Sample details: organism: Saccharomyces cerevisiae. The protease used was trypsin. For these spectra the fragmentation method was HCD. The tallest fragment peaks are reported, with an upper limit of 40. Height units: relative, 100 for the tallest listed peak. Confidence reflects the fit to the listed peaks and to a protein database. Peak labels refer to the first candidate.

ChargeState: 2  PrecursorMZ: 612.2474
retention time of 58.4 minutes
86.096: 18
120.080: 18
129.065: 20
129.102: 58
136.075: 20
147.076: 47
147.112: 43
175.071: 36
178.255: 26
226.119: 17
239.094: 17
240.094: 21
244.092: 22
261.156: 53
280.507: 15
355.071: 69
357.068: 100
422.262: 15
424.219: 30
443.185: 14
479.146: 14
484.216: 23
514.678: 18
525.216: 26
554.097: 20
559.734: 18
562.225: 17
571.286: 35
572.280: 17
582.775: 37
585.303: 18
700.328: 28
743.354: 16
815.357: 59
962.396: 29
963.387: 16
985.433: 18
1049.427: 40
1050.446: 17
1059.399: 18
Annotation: imm. F (120.080) | y1-H2O (129.102) | imm. Y (136.075) | a2 (147.076) | y1 (147.112) | b2 (175.071) | b3-H2O (244.092) | y2 (261.156) | y3 (424.219) | internal SM[+15.9949]DE (479.146) | y8++ (525.216) | y9-H2O++ (559.734) | y4 (571.286) | y5 (700.328) | y6 (815.357) | y7 (962.396) | y8 (1049.427)
Putative peptide: SSSM[+15.9949]DEFYNK [0.99]
Theoretical neutral mass: 1222.4812 Da
Error: -0.8 ppm
Matched intensity: 51%
Cleavages seen: 8 of 9
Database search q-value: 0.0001
Neutral mass: 1222.480 Da
Stretches of unproven order: none